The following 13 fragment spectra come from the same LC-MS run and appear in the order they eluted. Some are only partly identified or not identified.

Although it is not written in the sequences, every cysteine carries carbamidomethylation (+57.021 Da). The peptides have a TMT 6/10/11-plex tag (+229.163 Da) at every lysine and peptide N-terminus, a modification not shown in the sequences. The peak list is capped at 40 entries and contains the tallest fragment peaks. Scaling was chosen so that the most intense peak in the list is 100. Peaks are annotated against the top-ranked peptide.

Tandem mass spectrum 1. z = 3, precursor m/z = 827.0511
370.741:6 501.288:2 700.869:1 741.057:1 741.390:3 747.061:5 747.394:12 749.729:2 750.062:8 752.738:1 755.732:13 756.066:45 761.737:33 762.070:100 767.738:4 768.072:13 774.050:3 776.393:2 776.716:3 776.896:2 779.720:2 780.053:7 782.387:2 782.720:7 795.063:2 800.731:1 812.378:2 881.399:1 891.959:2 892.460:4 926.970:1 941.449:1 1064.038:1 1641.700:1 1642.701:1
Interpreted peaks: 370.741 = y4^2 | 501.288 = b3-H3PO4 | 812.378 = b5 | 881.399 = b6-H3PO4 | 891.959 = y14-H3PO4^2 | 892.460 = y14-H3PO4^2+i | 1641.700 = b13-H3PO4 | 1642.701 = b13-H3PO4+i
Proposed sequence: TTS(ph)NVS(ph)TNNTTNDHARK [40%]; alternatively TT(ph)SNVS(ph)TNNTTNDHARK [10%]; alternatively T(ph)TSNVS(ph)TNNTTNDHARK [10%]; alternatively TTS(ph)NVSTNNTT(ph)NDHARK [5%]; alternatively something else [35%]
Positional isomers that this scan does not fully resolve.

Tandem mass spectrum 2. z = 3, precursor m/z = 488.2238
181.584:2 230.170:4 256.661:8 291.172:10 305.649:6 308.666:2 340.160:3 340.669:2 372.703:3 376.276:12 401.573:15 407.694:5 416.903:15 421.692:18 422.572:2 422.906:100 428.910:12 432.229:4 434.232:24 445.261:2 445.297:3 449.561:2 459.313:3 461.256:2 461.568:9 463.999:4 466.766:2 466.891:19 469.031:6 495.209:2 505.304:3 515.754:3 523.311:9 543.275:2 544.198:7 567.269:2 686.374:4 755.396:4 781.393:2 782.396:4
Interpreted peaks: 230.170 = cleaved tag | 256.661 = b3-H3PO4^2 | 305.649 = b3^2 | 340.160 = b4-H3PO4^2 | 376.276 = y1 | 421.692 = b5-H3PO4^2 | 459.313 = y2-CH4SO | 466.891 = precursor-CH4SO^3 | 495.209 = b6-H3PO4^2 | 505.304 = y2-H2O | 523.311 = y2 | 544.198 = b6^2 | 686.374 = y3 | 755.396 = y4-H3PO4
Proposed sequence: RGS(ph)S(ph)YM(ox)K [99%]

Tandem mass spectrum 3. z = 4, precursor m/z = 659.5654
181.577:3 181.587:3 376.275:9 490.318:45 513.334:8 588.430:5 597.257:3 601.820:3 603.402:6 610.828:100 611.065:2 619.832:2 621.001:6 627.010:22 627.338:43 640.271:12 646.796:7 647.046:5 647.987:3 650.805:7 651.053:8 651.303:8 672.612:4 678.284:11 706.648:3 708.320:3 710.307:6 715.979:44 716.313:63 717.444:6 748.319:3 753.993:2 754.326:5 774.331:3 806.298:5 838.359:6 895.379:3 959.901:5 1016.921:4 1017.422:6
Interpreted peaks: 376.275 = y1 | 490.318 = y2 | 597.257 = b12^3 | 603.402 = y3 | 640.271 = b13^3 | 678.284 = b14^3 | 715.979 = b15^3 | 716.313 = b15^3+i | 717.444 = y4 | 753.993 = b16^3 | 754.326 = b16^3+i | 774.331 = b10^2 | 838.359 = b11^2 | 895.379 = b12^2 | 959.901 = b13^2 | 1016.921 = b14^2 | 1017.422 = b14^2+i
Proposed sequence: RRSNS(ph)NT(ph)INDQNENINK [40%]; alternatively RRS(ph)NS(ph)NTINDQNENINK [30%]; alternatively RRS(ph)NSNT(ph)INDQNENINK [20%]
Positional isomers that this scan does not fully resolve.

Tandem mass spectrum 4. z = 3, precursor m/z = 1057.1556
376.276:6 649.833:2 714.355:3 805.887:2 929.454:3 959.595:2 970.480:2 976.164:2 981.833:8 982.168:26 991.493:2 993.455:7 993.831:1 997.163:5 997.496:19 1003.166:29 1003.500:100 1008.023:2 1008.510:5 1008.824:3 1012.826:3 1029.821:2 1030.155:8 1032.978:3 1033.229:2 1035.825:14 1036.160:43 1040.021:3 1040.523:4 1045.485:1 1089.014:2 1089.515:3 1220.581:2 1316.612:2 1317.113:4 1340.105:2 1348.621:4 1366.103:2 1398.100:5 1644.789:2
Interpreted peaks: 376.276 = y1 | 649.833 = y10^2 | 714.355 = y11^2 | 805.887 = y13-H3PO4^2 | 929.454 = b7-CH4SO | 970.480 = y7 | 993.455 = b7 | 1035.825 = precursor-CH4SO^3 | 1036.160 = precursor-CH4SO^3+i | 1040.021 = y17-H3PO4^2 | 1040.523 = y17-H3PO4^2+i | 1089.014 = y17^2 | 1089.515 = y17^2+i | 1220.581 = b9 | 1644.789 = b13-H3PO4
Proposed sequence: STM(ox)QGQDNIQINS(ph)ERATGSSM(ox)TDK [85%]; alternatively something else [15%]

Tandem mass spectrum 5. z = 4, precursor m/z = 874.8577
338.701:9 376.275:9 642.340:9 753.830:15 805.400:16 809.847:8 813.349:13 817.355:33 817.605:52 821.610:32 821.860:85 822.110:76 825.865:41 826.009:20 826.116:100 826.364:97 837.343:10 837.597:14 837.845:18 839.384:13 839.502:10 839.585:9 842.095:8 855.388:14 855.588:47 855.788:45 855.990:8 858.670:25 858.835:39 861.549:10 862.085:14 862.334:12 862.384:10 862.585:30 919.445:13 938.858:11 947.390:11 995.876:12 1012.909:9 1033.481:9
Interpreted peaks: 338.701 = y3^2 | 376.275 = y1 | 642.340 = b4 | 805.400 = b5 | 919.445 = b6 | 938.858 = y12^2 | 995.876 = y13^2 | 1033.481 = b7
Proposed sequence: NPNSYNNNNNMNSYYSHNS(ph)S(ph)DYHK [15%]; alternatively NPNSYNNNNNMNSYYS(ph)HNSS(ph)DYHK [15%]; alternatively NPNSYNNNNNMNSYYS(ph)HNS(ph)SDYHK [15%]; alternatively NPNSYNNNNNMNS(ph)YYSHNSS(ph)DYHK [10%]; alternatively something else [45%]
Positional isomers that this scan does not fully resolve.

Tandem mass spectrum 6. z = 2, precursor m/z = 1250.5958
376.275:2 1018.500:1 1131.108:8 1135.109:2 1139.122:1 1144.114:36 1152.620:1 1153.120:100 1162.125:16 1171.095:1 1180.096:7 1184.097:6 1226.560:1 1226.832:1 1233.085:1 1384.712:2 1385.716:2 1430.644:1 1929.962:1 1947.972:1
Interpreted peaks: 376.275 = y1 | 1018.500 = y7-H3PO4 | 1384.712 = b8 | 1385.716 = b8+i
Proposed sequence: SKTS(ph)EALES(ph)TENNDK [15%]; alternatively S(ph)KTSEALES(ph)TENNDK [15%]; alternatively S(ph)KTSEALEST(ph)ENNDK [5%]; alternatively SKTS(ph)EALEST(ph)ENNDK [5%]; alternatively something else [60%]
Positional isomers that this scan does not fully resolve.

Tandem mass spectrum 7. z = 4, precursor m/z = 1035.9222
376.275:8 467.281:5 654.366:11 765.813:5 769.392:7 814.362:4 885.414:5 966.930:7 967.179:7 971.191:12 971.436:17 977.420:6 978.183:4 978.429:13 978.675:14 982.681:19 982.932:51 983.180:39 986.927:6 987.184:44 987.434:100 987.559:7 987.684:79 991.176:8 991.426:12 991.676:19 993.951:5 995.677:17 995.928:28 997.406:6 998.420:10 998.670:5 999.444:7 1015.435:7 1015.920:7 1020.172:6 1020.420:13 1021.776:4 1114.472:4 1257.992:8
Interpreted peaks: 376.275 = y1 | 467.281 = b4-H3PO4^2 | 654.366 = y3 | 769.392 = y4 | 814.362 = b9^2 | 993.951 = b13-H3PO4^2 | 999.444 = y6 | 1114.472 = y7
Proposed sequence: KNS(ph)YSLNS(ph)DNNNDHM(ox)QDDHYDDDDYDK [40%]; alternatively KNS(ph)YS(ph)LNSDNNNDHM(ox)QDDHYDDDDYDK [35%]; alternatively KNSYS(ph)LNS(ph)DNNNDHM(ox)QDDHYDDDDYDK [10%]; alternatively something else [15%]
Positional isomers that this scan does not fully resolve.

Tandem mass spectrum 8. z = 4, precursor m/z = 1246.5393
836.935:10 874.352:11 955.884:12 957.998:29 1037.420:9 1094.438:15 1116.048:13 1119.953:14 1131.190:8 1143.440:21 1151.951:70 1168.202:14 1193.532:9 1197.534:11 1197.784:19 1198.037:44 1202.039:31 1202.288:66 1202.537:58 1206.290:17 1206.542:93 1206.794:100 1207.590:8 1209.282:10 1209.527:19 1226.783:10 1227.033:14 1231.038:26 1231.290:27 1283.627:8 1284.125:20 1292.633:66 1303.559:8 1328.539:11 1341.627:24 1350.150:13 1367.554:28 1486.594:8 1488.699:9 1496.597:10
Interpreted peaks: 836.935 = y12^2 | 874.352 = b13^2 | 955.884 = b14^2 | 957.998 = y14^2 | 1037.420 = b15^2 | 1094.438 = b16^2 | 1116.048 = y17^2 | 1292.633 = y21-H3PO4^2 | 1303.559 = b10-CH4SO | 1341.627 = y21^2 | 1367.554 = b10 | 1496.597 = b11
Proposed sequence: DSTENNM(ox)NTDEHNYYNNGNIS(ph)SNDLENNIQTNNRNNNK [70%]; alternatively DSTENNM(ox)NTDEHNYYNNGNISS(ph)NDLENNIQTNNRNNNK [15%]; alternatively something else [15%]
Positional isomers that this scan does not fully resolve.

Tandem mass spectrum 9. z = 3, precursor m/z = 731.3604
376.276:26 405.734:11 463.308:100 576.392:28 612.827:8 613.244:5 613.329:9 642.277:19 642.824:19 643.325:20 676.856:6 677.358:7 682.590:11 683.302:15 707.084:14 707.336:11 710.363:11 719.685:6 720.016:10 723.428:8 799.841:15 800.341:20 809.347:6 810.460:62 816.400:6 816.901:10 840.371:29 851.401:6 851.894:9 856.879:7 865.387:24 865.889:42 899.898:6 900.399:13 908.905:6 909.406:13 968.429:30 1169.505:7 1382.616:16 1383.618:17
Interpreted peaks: 376.276 = y1 | 405.734 = y5^2 | 463.308 = y2 | 576.392 = y3 | 612.827 = y9^2 | 613.244 = b3 | 613.329 = y9^2+i | 676.856 = y10^2 | 677.358 = y10^2+i | 723.428 = y4 | 810.460 = y5 | 840.371 = b5 | 968.429 = b6 | 1169.505 = b8 | 1382.616 = b10 | 1383.618 = b10+i
Proposed sequence: S(ph)SENIQSNNVSM(ox)ISK [50%]; alternatively SS(ph)ENIQSNNVSM(ox)ISK [50%]
Positional isomers that this scan does not fully resolve.

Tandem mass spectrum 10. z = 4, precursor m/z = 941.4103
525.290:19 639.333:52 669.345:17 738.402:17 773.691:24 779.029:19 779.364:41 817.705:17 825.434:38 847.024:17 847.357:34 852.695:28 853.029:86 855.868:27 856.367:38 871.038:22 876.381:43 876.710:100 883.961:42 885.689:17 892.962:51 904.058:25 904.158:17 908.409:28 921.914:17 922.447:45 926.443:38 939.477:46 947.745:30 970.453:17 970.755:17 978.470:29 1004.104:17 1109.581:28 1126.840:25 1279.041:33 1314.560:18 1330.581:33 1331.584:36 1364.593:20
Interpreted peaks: 525.290 = y4 | 639.333 = y5 | 669.345 = b3 | 738.402 = y6 | 779.029 = y20^3 | 779.364 = y20^3+i | 825.434 = y7 | 855.868 = b12-H3PO4^2 | 856.367 = b12-H3PO4^2+i | 922.447 = y8-NH3 | 926.443 = b5 | 939.477 = y8 | 1109.581 = y10 | 1330.581 = b9-H3PO4 | 1331.584 = b9-H3PO4+i
Proposed sequence: YFEQEYGS(ph)DQHDQRNNSMDAVNSVNHVNR [75%]; alternatively YFEQEYGSDQHDQRNNS(ph)MDAVNSVNHVNR [15%]
Positional isomers that this scan does not fully resolve.

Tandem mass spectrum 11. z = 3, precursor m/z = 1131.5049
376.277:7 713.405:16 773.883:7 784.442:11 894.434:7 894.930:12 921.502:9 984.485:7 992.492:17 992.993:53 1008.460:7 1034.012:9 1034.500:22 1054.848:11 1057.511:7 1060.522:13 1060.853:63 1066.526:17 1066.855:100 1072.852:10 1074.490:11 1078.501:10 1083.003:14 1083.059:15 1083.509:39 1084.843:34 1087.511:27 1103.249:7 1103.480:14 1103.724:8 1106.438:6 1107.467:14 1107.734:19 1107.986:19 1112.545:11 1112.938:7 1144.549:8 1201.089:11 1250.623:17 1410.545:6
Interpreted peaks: 376.277 = y1 | 713.405 = y4 | 784.442 = y5 | 894.434 = y13^2 | 894.930 = y13^2+i | 921.502 = y6 | 992.492 = y15^2 | 1008.460 = b7-H3PO4 | 1106.438 = b7
Proposed sequence: S(ph)NTS(ph)DVLSSEPVNQGFYEQHASSYK [50%]; alternatively SNT(ph)S(ph)DVLSSEPVNQGFYEQHASSYK [25%]; alternatively S(ph)NT(ph)SDVLSSEPVNQGFYEQHASSYK [10%]; alternatively something else [15%]
Positional isomers that this scan does not fully resolve.

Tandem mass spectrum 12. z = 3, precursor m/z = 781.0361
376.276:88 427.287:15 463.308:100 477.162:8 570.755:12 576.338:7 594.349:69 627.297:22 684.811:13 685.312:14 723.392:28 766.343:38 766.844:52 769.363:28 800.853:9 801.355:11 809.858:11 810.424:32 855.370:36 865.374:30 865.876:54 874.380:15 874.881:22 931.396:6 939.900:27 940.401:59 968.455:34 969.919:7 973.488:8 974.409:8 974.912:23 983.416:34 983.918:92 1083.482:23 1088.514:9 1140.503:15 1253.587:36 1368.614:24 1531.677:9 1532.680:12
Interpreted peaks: 376.276 = y1 | 463.308 = y2 | 576.338 = y3-H2O | 594.349 = y3 | 723.392 = y4 | 810.424 = y5 | 855.370 = b5 | 968.455 = b6 | 973.488 = y6 | 1083.482 = b7 | 1088.514 = y7 | 1140.503 = b8 | 1253.587 = b9 | 1368.614 = b10 | 1531.677 = b11 | 1532.680 = b11+i
Proposed sequence: TDS(ph)EILDGLDYSEMSK [65%]; alternatively T(ph)DSEILDGLDYSEMSK [35%]
Positional isomers that this scan does not fully resolve.

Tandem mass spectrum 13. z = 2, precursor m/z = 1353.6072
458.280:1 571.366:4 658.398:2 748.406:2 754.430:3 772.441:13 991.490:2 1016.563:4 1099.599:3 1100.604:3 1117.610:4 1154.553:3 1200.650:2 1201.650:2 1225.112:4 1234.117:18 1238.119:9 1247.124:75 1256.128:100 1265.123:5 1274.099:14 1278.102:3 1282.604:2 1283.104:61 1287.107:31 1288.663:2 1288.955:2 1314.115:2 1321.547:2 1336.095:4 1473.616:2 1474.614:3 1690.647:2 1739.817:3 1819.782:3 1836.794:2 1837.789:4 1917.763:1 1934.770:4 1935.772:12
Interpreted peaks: 458.280 = b2 | 571.366 = b3 | 658.398 = b4 | 748.406 = y4 | 754.430 = b5-H2O | 772.441 = b5 | 991.490 = y6 | 1016.563 = b7 | 1099.599 = b8-H2O | 1100.604 = b8-H2O+i | 1117.610 = b8 | 1154.553 = y7 | 1200.650 = b9-H2O | 1201.650 = b9-H2O+i | 1321.547 = y8 | 1690.647 = y11 | 1836.794 = y13-H3PO4 | 1837.789 = y13-H3PO4+i | 1934.770 = y13
Proposed sequence: DILSNPFTTS(ph)S(ph)YNEENEK [60%]; alternatively DILSNPFTT(ph)SS(ph)YNEENEK [25%]; alternatively something else [15%]
Positional isomers that this scan does not fully resolve.

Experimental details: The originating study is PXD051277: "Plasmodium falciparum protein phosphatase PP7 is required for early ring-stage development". The sample is from Plasmodium falciparum 3D7. The study examines the role of the calcium-dependent phosphatase PP7 in asexual blood-stage Plasmodium falciparum using a rapamycin-inducible DiCre gene disruption line. Schizonts from vehicle (DMSO) and rapamycin-treated PP7-HA:loxP parasites (five replicates each) were pooled into one TMT10plex set for phosphoproteomics, so each run mixes both conditions. Saponin-lysed schizont pellets, urea lysis, LysC/trypsin digestion, TMT10plex labelling and pooling, SMOAC (TiO2 then Fe-NTA) phosphopeptide enrichment, basic reversed-phase fractionation; Orbitrap Eclipse with HCD MS2 or SPS-MS3 acquisition. Sample conditions: strain: 3D7 DiCre PP7-HA:loxP; material: schizonts (saponin-lysed parasite pellet); medium: RPMI 1640 with Albumax II in human erythrocytes; extract: SMOAC phosphopeptide enrichment, basic reversed-phase fractionation; tmt channels: vehicle (DMSO) vs rapamycin-induced PP7 disruption, 5 each; fraction: fraction 4. For digestion, trypsin was used. The spectra come from Orbitrap Eclipse, and fragmentation was by CID.